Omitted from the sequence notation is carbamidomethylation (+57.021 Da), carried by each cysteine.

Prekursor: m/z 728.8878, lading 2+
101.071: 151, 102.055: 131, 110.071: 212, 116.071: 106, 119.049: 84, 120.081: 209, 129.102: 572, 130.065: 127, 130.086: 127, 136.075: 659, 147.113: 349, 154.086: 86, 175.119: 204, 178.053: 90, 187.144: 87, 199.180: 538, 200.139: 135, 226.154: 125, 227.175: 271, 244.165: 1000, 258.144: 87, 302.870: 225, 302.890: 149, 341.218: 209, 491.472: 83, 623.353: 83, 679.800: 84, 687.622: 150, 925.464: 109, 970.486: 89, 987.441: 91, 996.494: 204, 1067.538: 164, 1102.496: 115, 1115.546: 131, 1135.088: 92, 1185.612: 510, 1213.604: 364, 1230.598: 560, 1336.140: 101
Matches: {"LIYAASTLDSGVPK, carrying a sodium ion in place of a proton (+21.982 Da) at an undetermined site": "90%"}
Precursor neutral mass: 1455.761 Da
Assigned peaks: 129.102 [y1-H2O], 130.086 [y1-NH3], 136.075 [immonium Y], 147.113 [y1], 199.180 [a2], 226.154 [y2-H2O], 227.175 [b2], 244.165 [y2], 925.464 [y9], 970.486 [b9], 996.494 [y10], 1067.538 [y11], 1185.612 [a12], 1213.604 [b12], 1230.598 [y12]

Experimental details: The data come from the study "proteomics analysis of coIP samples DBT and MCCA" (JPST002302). Taxon: Mus musculus. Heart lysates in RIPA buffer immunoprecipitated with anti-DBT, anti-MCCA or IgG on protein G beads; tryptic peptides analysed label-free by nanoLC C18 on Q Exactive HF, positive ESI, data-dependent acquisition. Conditions of this sample: genotype: wild type; treatment: IgG control pull-down. The digest was prepared with trypsin. Fragmentation mode: HCD.